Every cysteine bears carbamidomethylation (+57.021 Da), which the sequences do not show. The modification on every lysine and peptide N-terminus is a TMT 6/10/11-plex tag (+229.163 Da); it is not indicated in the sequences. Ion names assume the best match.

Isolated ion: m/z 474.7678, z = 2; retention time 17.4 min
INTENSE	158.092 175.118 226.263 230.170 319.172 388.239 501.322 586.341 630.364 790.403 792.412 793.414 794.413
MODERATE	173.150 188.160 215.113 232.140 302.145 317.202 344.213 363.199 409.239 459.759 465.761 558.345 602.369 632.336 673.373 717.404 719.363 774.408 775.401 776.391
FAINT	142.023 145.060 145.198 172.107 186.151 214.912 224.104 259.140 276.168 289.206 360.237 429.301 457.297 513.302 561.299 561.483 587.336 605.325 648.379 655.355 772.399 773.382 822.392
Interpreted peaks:
- y1, 175.118
- y2, 232.140
- y3, 319.172
- y5, 561.299
- y6, 632.336
- b1, 317.202
- b2, 388.239
- b3, 501.322
- b4, 630.364
- b5, 717.404
- y1-NH3, 158.092
- y2-NH3, 215.113
- y3-NH3, 302.145
- a1, 289.206
- a4, 602.369
- p-H2O^2+, 465.761
- internal-SG, 145.060
- whole tag, 230.170
Ranked matches:
#1 SALESGR [99%]
Monoisotopic mass: 947.5239 Da; Precursor error: -3.0 ppm; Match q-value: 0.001; Species: Homo sapiens; Neutral mass: 947.521 Da; Order taken from the database: none

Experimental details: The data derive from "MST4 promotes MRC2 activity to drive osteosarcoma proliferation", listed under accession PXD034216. In terms of species, the sample is from Homo sapiens. The sample: strain: SaOS-2; material: osteosarcoma cells; tmt mix: MST4 overexpression and empty vector control, three replicates each. Digestion enzyme: trypsin. Mass spectrometer: Orbitrap Fusion. Fragmentation method: HCD.